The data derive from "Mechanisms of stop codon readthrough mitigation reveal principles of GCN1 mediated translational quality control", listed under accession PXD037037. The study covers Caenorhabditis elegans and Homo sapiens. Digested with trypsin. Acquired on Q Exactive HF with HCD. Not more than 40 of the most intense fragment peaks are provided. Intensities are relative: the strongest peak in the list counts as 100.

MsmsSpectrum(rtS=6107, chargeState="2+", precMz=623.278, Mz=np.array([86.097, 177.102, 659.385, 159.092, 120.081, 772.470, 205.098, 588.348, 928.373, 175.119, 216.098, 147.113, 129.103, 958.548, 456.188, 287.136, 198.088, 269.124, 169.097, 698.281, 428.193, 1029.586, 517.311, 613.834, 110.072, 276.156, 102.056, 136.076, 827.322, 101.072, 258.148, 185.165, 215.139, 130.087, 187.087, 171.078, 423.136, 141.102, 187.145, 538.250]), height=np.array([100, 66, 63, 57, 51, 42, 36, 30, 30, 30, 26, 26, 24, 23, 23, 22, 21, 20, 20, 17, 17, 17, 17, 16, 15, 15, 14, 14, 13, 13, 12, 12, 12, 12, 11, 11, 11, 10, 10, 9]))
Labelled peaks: [(86.10, "Imm-L/I"), (102.06, "Imm-E"), (120.08, "Imm-F"), (129.10, "y1-H2O"), (130.09, "y1-NH3"), (147.11, "y1"), (177.10, "a2"), (187.09, "b2-H2O"), (187.15, "int LT-CO"), (205.10, "b2"), (215.14, "int LT"), (258.15, "y2-H2O"), (276.16, "y2"), (423.14, "int C[Carbamidomethyl]FD"), (538.25, "y4"), (698.28, "y5"), (827.32, "y6"), (928.37, "y7")]
Peptide candidates:
1) GFLTEC[Carbamidomethyl]FDEK (prob. 0.99)
Molecular formula: C55H80N12O19S
Calculated monoisotopic mass: 1244.5383 Da
Protein: Beta-hexosaminidase A (hex-1, Q22492)
Residues: 273-282
Species: Caenorhabditis elegans
Probable co-eluting peptide: QSAWLAAGSVVR/2 at m/z 622.84, with y1 175.12, b2 216.10, b3 287.14, y5 517.31, y6 588.35, y7 659.39, y8 772.47, y9 958.55, y10 1029.59